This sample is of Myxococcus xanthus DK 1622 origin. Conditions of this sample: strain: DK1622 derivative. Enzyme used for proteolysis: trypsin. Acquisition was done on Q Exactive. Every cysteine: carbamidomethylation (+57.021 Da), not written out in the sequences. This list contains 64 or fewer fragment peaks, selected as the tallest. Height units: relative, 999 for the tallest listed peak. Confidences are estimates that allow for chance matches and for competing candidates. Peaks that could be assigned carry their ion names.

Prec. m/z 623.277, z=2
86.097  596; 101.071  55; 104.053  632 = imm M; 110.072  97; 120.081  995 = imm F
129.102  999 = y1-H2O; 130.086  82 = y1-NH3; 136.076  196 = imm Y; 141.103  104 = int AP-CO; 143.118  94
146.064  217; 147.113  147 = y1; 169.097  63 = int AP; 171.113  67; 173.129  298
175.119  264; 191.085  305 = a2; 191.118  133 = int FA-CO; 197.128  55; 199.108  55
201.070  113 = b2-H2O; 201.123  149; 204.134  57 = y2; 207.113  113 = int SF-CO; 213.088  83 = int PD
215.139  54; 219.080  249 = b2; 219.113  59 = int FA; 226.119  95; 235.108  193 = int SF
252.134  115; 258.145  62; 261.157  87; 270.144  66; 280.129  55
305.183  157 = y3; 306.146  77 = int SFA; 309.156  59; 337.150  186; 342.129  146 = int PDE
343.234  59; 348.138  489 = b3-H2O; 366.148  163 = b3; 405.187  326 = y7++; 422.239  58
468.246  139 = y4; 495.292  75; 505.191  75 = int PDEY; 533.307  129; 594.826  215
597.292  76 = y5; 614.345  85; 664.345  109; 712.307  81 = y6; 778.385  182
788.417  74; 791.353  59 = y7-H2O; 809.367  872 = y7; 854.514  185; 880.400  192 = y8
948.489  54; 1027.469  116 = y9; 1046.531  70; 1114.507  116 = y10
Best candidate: MSFAPDEYTGK (99%)
Matched intensity: 65%
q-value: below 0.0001
Source protein: Alpha-2-macroglobulin (MXAN_2974, Q1D840)
Protein positions: 1807-1817
Precursor neutral mass: 1244.539 Da
Residues the ladder does not order: none